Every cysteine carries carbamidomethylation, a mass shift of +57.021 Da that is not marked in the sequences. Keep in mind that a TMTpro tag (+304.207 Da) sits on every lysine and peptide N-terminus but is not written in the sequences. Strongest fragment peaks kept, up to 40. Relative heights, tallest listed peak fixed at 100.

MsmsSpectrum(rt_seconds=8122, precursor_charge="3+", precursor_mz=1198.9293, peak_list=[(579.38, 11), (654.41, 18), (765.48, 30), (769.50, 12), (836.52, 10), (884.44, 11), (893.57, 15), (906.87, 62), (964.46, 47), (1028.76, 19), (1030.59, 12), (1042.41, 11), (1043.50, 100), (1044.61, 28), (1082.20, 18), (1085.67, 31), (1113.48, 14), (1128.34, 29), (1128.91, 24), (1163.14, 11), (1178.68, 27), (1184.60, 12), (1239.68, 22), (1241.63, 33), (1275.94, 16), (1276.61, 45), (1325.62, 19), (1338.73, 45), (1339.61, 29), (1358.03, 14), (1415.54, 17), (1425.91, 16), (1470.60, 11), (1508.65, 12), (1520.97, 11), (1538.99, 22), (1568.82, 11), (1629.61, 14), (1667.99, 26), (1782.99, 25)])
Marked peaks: 579.38 = y2, 765.48 = y3, 836.52 = y4, 893.57 = y5, 906.87 = y12++, 964.46 = y13++, 1043.50 = b6, 1044.61 = b6 M+1, 1085.67 = y15++, 1128.91 = y16++, 1178.68 = y17++, 1239.68 = b8, 1241.63 = b19-H2O++, 1276.61 = y19++, 1325.62 = y8, 1338.73 = b9, 1339.61 = b9 M+1, 1358.03 = y20++, 1415.54 = y21++ or b22++, 1425.91 = b10, 1508.65 = b23++, 1520.97 = b11-H2O, 1538.99 = b11, 1568.82 = y10, 1667.99 = b12, 1782.99 = b13
Peptide candidates:
1) SFVQNYPVVSIEDPFDQDDW(ox)GAWQK [moderate]
Measured neutral mass: 3593.766 Da

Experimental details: The sample material stems from Mus musculus. Experimental condition: material: retina; mixed conditions: nine mouse strains at 4, 12 and 18 months, both sexes, plus pooled carrier channel. The digestion used trypsin. Acquisition: CID on Orbitrap Eclipse. Fragment tolerance: 0.5 m/z.